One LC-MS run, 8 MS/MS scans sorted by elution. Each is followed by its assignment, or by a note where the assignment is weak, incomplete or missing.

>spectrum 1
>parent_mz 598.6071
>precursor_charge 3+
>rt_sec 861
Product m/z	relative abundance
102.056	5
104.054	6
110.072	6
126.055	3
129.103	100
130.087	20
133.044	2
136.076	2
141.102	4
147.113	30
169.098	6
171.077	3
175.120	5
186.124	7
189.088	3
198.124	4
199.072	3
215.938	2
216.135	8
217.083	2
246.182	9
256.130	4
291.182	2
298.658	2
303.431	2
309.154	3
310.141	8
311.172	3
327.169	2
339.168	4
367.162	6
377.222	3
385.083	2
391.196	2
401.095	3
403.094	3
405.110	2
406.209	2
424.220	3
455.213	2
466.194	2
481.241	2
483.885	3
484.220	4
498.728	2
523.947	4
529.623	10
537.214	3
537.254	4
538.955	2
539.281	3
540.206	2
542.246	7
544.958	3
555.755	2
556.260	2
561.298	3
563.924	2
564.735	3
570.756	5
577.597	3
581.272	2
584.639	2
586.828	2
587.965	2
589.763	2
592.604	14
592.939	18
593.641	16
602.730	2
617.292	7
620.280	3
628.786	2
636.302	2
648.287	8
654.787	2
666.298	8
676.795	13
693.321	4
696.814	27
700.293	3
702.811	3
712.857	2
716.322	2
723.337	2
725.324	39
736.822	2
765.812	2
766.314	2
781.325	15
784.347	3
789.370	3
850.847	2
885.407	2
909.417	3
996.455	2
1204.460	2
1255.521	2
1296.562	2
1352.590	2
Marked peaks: y1 +K (147.113), y2 +V (246.182), y3 +M (377.222), y4 +C[+57.0215] (537.254), y5 +E (666.298), y6 +D (781.325), y7 +K (909.417), y7++ (455.213), y8 +S (996.455), y8++ (498.728), y9++ +S (542.246), y10 +D[+57.0215] (1255.521), y11 +P (1352.590), y11++ (676.795), y12++ +P (725.324), y12+++ (483.885), y13++ +K (789.370), b2 +ES (217.083), b5 +KPP (539.281), b8 +D[+57.0215]SS (885.407), y1-H2O (129.103), y1-NH3 (130.087), y5-H2O (648.287), y12-H2O++ (716.322), b2-H2O (199.072), b3-H2O (327.169), b4-H2O (424.220), b6-H2O (693.321), b10-H2O++ (555.755), b11-H2O++ (620.280), b12-H2O++ (700.293), b13-H2O++ (765.812), b13-NH3++ (766.314), a1 (102.056), a2 (189.088), parent-H2O+++ (592.604), parent-NH3+++ (592.939), internal SK-H2O (198.124), internal SK (216.135), internal PPD[+57.0215] (367.162), internal DEC[+57.0215] (405.110), imm(M) (104.054), imm(C(cam)) (133.044), y12+++ isotope (484.220), b10-H2O++ isotope (556.260)
Proposed peptide: ESKPPD[+57.0215]SSKDEC[+57.0215]MVK (prob. 75%); alternatively other (prob. 25%)

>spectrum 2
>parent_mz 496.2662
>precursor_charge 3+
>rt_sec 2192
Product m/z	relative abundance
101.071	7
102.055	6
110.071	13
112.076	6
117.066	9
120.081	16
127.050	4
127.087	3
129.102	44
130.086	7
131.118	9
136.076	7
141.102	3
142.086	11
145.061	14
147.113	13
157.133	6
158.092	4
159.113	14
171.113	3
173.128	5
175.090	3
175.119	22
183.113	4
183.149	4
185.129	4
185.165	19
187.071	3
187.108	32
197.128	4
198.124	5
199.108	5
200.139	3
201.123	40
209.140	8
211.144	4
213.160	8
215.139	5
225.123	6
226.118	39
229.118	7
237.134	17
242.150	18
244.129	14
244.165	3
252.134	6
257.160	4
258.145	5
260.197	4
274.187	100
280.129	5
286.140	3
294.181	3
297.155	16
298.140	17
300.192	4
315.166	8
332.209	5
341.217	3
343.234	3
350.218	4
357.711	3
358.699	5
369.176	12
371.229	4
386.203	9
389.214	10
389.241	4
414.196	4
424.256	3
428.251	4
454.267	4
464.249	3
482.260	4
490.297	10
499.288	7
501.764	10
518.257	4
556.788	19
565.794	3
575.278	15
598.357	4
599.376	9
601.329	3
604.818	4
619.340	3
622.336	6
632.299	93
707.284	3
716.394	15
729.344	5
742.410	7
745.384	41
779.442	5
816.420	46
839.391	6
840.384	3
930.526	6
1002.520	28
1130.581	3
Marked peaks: y1 +R (175.119), y2 +V (274.187), y3 +D (389.214), y4 +E (518.257), y5 +G (575.278), y6 +G (632.299), y7 +L (745.384), y8 +A (816.420), y9 +K[+58.0055] (1002.520), y9++ (501.764), y10 +Q (1130.581), y10++ (565.794), y11++ +I (622.336), b2 +GS (145.061), b3 +V (244.129), b7 (742.410), b8++ +L (428.251), y1-NH3 (158.092), y2-NH3 (257.160), y10-H2O++ (556.788), b2-H2O (127.050), b3-H2O (226.118), a2 (117.066), internal AL-CO (157.133), internal SV-CO (159.113), internal LG (171.113), internal AL (185.129), internal VI-CO (185.165), internal GE (187.071), internal SV (187.108), internal VI (213.160), internal IQ (242.150), internal K[+58.0055]A (258.145), internal SVI (300.192), internal QK[+58.0055] (315.166), internal VIQ (341.217), internal K[+58.0055]AL (371.229), internal QK[+58.0055]A (386.203), internal IQK[+58.0055]A (499.288), imm(Q) (101.071), imm(E) (102.055)
Proposed peptide: GSVIQK[+58.0055]ALGGEDVR (prob. 75%); alternatively other (prob. 25%)

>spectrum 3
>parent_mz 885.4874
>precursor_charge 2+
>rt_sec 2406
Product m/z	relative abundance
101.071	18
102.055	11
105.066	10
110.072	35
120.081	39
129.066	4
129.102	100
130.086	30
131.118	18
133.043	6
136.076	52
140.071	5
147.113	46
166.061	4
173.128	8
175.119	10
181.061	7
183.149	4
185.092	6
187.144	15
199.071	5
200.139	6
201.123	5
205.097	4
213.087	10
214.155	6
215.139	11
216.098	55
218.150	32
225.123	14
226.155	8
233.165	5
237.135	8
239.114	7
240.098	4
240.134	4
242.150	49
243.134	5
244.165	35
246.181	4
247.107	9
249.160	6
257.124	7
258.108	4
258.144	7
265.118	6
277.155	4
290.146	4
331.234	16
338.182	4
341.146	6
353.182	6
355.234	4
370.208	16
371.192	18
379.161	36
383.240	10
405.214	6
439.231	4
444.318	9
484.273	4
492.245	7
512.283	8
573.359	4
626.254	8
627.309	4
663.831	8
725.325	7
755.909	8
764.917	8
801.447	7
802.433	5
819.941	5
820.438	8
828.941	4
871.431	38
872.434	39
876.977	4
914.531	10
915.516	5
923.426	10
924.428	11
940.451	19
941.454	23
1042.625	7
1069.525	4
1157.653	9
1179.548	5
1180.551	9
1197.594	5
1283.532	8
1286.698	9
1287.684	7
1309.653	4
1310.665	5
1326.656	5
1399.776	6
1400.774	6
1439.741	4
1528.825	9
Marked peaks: y1 +K (147.113), y2 +A (218.150), y3 +L (331.234), y4 +L (444.318), y5 +E (573.359), y7 +NN (801.447), y8 +L (914.531), y9 +K (1042.625), y10 +D (1157.653), y11 +E (1286.698), y12 +L (1399.776), y13 +Q[+0.9840] (1528.825), y13++ (764.917), y14++ +Q (828.941), b2 +LQ (242.150), b3 +Q[+0.9840] (371.192), b4 +L (484.273), b11 (1326.656), b11++ (663.831), b12 +L (1439.741), y1-H2O (129.102), y1-NH3 (130.086), y2-H2O (200.139), y2-NH3 (201.123), y13-H2O++ (755.909), y14-H2O++ (819.941), y14-NH3++ (820.438), b2-NH3 (225.123), b3-H2O (353.182), a2 (214.155), parent-NH3++ (876.977), imm(Q) (101.071), imm(E) (102.055), y12 isotope (1400.774)
Proposed peptide: LQQ[+0.9840]LEDKLNNELLAK (prob. 98%)

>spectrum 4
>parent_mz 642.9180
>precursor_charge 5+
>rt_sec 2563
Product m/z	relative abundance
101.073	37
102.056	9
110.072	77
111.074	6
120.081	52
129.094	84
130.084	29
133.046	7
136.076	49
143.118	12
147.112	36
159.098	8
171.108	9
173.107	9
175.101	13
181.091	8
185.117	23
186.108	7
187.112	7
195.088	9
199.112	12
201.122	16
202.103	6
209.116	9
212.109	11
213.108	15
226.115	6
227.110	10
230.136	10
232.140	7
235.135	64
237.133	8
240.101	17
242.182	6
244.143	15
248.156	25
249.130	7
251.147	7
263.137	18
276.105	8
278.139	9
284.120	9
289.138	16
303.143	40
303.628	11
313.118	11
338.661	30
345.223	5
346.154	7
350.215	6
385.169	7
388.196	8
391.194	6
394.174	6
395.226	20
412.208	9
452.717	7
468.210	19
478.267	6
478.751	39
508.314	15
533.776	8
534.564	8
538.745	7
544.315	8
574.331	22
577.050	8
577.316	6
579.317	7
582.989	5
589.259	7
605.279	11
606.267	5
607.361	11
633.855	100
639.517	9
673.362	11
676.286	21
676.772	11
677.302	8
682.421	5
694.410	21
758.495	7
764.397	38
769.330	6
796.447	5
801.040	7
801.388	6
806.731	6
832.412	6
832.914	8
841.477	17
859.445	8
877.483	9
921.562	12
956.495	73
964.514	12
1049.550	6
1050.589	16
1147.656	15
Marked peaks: y1 +K (147.112), y2 +T (248.156), y3 +F (395.226), y4 +L (508.314), y6 +SV (694.410), y7 +F (841.477), y15+++ (582.989), b5 (605.279), b5++ (303.143), b6++ +A (338.661), b7++ +V (388.196), b8++ +E (452.717), b10++ +GD (538.745), b14+++ (534.564), y1-NH3 (130.084), y14-H2O++ (796.447), b2-NH3 (240.101), a1 (101.073), parent-NH3^5 (639.517), imm(E) (102.056), imm(H) (110.072), imm(F) (120.081), imm(H) isotope (111.074)
Proposed peptide: QQT[-18.0106]QHAVEGDC[+57.0215]DIHVLKQDGQFSVLFTK (prob. 25%); alternatively other (prob. 75%)

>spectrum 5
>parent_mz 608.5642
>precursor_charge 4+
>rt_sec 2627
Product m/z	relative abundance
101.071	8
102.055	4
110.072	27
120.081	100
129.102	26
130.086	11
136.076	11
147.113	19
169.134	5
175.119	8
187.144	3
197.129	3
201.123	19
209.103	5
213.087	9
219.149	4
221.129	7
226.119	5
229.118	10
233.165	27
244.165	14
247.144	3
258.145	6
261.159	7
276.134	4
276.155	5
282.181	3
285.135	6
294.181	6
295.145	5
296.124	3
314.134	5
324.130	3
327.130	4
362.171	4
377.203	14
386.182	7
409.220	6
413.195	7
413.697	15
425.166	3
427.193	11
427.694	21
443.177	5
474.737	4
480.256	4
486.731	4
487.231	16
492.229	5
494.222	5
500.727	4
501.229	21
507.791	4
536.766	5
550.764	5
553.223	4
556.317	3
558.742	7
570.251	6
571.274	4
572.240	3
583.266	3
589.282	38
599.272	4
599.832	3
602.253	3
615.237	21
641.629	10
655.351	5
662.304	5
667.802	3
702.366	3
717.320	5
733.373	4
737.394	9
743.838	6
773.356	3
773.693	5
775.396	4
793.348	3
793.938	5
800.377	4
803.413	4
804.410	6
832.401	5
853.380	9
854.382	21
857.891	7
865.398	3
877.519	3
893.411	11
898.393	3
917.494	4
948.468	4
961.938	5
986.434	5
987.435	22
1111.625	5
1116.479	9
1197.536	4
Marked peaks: y1 +K (147.113), y2 +F (294.181), y7 (877.519), y8++ +H (507.791), y9 +P (1111.625), y9++ (556.317), y10++ +S (599.832), y12++ +FQ (737.394), y13++ +L (793.938), b5 (570.251), b6 +F (717.320), y1-H2O (129.102), y1-NH3 (130.086), y11-NH3++ (655.351), b2-H2O (226.119), b5-NH3 (553.223), internal PDN (327.130), internal PDNFQ (602.253), imm(Q) (101.071), imm(H) (110.072), imm(F) (120.081)
Proposed peptide: DKPDNFQLFQSPHGK[+57.0215]DLLFK (prob. 60%); alternatively other (prob. 40%)

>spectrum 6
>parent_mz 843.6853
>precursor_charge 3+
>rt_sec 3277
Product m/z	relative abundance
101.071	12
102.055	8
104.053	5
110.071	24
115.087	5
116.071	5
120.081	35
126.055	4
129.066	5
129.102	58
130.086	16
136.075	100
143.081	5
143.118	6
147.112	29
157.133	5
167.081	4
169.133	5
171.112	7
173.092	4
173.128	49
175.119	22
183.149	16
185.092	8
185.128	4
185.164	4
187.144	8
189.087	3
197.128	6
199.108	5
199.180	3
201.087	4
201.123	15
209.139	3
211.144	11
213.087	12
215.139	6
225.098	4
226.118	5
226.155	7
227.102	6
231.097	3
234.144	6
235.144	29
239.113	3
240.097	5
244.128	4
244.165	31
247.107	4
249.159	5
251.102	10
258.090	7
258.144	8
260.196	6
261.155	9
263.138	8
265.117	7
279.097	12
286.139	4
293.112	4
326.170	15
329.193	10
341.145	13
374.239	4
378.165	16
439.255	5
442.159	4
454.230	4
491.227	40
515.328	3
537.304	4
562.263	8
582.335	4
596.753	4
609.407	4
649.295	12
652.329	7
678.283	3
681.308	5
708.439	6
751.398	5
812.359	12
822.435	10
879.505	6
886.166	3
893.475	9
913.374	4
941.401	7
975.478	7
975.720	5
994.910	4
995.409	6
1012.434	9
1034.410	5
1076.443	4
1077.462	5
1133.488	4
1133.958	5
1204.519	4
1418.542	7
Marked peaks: y1 +K (147.112), y2 +S (234.144), y4 +PC[+57.0215] (491.227), y5 +A (562.263), y6 +S (649.295), y7 +Y (812.359), y8 +E (941.401), y9 +A (1012.434), y16++ (913.374), y17++ +Y (994.910), y18++ +Y (1076.443), y19++ +D (1133.958), b2 +VY (263.138), b3 +D (378.165), b11 (1418.542), y1-H2O (129.102), y1-NH3 (130.086), y9-NH3 (995.409), a2 (235.144), internal YDY (442.159), imm(E) (102.055), imm(F) (120.081), imm(Y) (136.075)
Proposed peptide: VYDYYETDEFAVAEYSAPC[+57.0215]SK with a sodium ion in place of a proton (+21.982 Da); the site is not settled (prob. 90%)

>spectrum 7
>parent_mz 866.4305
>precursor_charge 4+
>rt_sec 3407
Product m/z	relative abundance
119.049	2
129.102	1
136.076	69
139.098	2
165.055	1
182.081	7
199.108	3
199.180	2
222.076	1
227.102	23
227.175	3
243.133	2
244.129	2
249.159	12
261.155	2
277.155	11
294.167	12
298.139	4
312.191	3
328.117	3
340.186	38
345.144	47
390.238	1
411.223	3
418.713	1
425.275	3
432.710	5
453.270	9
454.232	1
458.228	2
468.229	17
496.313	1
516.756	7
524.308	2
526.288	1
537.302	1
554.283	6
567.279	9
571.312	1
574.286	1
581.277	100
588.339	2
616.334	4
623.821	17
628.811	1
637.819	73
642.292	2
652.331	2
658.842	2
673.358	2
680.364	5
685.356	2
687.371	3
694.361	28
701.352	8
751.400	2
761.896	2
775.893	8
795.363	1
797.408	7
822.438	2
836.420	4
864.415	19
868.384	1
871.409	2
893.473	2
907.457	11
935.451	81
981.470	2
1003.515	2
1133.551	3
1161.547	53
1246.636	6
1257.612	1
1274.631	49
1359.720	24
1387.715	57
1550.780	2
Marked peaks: nothing assigned
Proposed peptide: no reliable match

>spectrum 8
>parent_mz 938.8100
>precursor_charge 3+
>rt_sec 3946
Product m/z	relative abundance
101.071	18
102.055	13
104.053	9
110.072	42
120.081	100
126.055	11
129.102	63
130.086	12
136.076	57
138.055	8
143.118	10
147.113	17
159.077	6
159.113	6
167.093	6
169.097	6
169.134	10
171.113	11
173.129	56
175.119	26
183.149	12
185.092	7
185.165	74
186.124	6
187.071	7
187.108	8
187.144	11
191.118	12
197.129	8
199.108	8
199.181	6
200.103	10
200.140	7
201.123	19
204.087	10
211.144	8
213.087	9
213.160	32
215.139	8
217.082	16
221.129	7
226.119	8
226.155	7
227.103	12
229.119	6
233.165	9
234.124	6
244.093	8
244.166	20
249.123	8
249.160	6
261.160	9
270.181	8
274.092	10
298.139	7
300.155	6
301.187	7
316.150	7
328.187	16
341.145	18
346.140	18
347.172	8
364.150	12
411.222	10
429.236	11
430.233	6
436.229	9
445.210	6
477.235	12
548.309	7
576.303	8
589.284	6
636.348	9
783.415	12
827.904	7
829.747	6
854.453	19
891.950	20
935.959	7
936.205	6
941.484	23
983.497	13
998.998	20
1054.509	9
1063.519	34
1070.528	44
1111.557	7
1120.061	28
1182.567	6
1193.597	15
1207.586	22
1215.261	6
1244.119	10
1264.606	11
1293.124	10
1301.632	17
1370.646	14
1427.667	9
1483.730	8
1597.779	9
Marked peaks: y1 +R (175.119), y3 +NF (436.229), y5 +SI (636.348), y6 +F (783.415), y7 +A (854.453), y8 +E (983.497), y9 +S (1070.528), y10 +H (1207.586), y11 +Y (1370.646), y12 +L (1483.730), y13 +N (1597.779), y14++ +K[+57.0215] (891.950), y15++ +V (941.484), y16++ +D (998.998), y17++ +E (1063.519), y18++ +L (1120.061), y19++ +F (1193.597), y20++ +T (1244.119), y20+++ (829.747), y21++ +D (1301.632), b2 +LV (213.160), b3 +D (328.187), b4 +T (429.236), b5 +F (576.303), y17-H2O++ (1054.509), y18-NH3++ (1111.557), y21-NH3++ (1293.124), b4-H2O (411.222), a2 (185.165), a5 (548.309), internal SI-CO (173.129), internal SI (201.123), internal DT (217.082), internal TF-CO (221.129), internal FL-CO (233.165), internal TF (249.123), internal FL (261.160), internal VDT-H2O (298.139), internal VDT (316.150), internal DTF-H2O (346.140), internal DTF (364.150), internal DTFL (477.235), imm(E) (102.055), imm(H) (110.072), imm(F) (120.081), imm(Y) (136.076)
Proposed peptide: LVDTFLEDVK[+57.0215]NLYHSEAFSINFR (prob. 75%); alternatively other (prob. 25%)

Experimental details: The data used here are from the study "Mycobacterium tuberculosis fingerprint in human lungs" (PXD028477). The study's record names Homo sapiens and Mycobacterium tuberculosis H37Rv. Recorded for this sample: material: exhaled breath condensate; extract: total protein, trypsin digest. enzyme=trypsin. Recorded on Q Exactive HF-X.